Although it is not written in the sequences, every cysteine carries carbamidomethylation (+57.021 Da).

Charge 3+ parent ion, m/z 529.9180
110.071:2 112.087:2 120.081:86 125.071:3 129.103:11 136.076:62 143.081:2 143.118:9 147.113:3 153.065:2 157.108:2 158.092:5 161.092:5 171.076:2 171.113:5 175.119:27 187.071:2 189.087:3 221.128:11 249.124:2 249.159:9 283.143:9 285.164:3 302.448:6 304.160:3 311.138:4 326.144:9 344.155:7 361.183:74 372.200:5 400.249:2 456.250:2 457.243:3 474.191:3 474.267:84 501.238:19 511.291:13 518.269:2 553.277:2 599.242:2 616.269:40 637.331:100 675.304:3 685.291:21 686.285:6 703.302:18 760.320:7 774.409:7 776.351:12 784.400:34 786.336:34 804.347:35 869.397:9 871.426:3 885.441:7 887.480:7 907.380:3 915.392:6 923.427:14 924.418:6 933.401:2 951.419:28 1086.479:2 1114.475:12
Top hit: RQSEDSTFYLGER
Probability correct: 99%
PTMs: none; Elemental formula: C67H102N20O25; Calculated mass: 1586.7325 Da; Observed mass: 1586.732 Da
Ions assigned:
637.331	y5
120.081	F immonium
474.267	y4
361.183	y3
136.076	Y immonium
616.269	b5
804.347	b7
784.400	y6
786.336	b7-H2O
951.419	b8
175.119	y1
685.291	b6-H2O
501.238	b4
703.302	b6
923.427	a8
776.351	a7
1114.475	b9
221.128	int TF-CO
283.143	int FY-CO
143.118	int LG-CO
344.155	y3-NH3
885.441	y7
161.092	int ST-CO
171.113	int LG
158.092	y1-NH3
372.200	b3
311.138	int FY
189.087	int ST
285.164	b2
304.160	y2
457.243	y4-NH3
675.304	a6
187.071	int GE
1086.479	a9
249.124	int TF
599.242	b5-NH3
112.087	R-NH3 immonium
933.401	b8-H2O
157.108	y1-H2O
171.076	int ST-H2O

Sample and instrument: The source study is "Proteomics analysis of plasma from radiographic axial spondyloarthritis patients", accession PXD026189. The sample was taken from Homo sapiens. Experimental condition: material: depleted plasma; time: baseline; treatment: none (pre-treatment); clinical group: axial spondyloarthritis, non-responder. The enzyme used for digestion was trypsin. Mass spectrometer: Q Exactive HF.